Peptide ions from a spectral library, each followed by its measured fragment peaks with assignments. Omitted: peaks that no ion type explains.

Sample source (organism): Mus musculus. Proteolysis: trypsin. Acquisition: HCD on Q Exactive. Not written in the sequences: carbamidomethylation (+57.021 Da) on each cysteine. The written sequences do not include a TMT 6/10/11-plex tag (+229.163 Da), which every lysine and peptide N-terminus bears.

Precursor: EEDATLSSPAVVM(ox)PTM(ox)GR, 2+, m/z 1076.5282
112.09 57 imm. R-NH3
158.09 110 y1-NH3
175.12 114 y1
230.17 287 tag ion
232.14 60 y2
331.22 149 a1
359.21 224 b1
460.26 84 a2
488.26 217 b2
513.28 154 y5-CH4SO
603.28 999 b3
674.32 215 b4
757.36 134 b5-H2O
775.37 218 b5
870.44 77 b6-H2O
888.45 203 b6
957.47 96 b7-H2O
975.48 148 b7
1062.52 131 b8
1329.67 67 b11
Match confidence: secure, 99%